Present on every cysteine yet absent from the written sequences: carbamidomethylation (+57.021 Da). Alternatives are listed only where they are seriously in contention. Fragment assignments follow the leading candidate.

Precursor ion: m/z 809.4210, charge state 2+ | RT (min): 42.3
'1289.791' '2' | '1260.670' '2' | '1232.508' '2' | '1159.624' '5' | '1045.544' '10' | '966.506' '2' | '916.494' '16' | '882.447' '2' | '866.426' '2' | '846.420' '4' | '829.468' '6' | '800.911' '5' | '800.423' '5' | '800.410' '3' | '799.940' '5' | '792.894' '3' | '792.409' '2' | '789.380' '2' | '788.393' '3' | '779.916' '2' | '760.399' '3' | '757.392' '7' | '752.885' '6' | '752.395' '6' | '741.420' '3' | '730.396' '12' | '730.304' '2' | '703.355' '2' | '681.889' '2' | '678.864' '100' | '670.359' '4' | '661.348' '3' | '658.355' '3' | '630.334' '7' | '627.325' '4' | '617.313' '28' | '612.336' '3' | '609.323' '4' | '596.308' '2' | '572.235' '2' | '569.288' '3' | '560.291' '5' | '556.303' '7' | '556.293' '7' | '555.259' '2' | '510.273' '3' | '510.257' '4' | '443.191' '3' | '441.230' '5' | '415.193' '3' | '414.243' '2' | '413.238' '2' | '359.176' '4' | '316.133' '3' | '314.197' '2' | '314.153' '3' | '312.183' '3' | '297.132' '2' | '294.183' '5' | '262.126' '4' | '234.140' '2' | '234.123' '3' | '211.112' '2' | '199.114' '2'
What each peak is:
- 312.183: y2
- 560.291: y4
- 617.313: y5
- 730.396: y6
- 829.468: y7
- 916.494: y8
- 1045.544: y9
- 630.334: y11(2+)
- 678.864: y12(2+)
- 752.395: y13(2+)
- 359.176: b3
- 789.380: b7
- 670.359: y12-NH3(2+)
- 443.191: b4-NH3
- 234.123: a2
- 800.423: precursor-H2O(2+)
- 800.911: precursor-NH3(2+)
- 441.230: internal PTLE
Interpretation: NFPTLESVLGFTHR (firm)
Formula: C74H112N20O21
Precursor mass error: -2.3 ppm
Share of listed intensity explained: 61%
Cleavages seen: 10 of 13
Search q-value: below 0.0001

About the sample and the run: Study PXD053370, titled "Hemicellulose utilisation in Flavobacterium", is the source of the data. The biological material was derived from Flavobacterium sp. F52. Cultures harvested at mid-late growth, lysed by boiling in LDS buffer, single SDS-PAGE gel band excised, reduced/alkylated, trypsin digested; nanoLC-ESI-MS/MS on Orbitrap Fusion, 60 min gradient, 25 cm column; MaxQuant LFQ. The sample: strain: DSM2064 (UW101); material: whole cells; medium: minimal A medium with xyloglucan. The protein sample was treated with trypsin for digestion. The data come from Orbitrap Fusion.